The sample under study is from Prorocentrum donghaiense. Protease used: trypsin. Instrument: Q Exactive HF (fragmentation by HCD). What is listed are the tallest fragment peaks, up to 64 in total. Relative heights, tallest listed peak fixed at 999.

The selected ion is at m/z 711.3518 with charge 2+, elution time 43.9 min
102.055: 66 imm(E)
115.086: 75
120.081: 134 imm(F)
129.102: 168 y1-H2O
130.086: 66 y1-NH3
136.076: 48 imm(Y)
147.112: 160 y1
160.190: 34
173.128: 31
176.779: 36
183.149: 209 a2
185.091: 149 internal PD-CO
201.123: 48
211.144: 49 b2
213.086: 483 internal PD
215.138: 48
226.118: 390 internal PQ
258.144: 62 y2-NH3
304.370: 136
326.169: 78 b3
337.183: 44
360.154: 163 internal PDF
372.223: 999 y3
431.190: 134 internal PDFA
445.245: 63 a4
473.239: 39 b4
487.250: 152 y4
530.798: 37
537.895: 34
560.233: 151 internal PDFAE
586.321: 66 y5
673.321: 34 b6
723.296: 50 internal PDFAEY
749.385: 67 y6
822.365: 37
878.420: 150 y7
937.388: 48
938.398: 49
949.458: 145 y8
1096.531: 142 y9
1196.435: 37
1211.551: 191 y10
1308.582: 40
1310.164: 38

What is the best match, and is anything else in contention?
LPDFAEYVDPQK [almost certain]

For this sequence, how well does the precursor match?
The computed m/z is 711.3510; the error is therefore +1.1 ppm.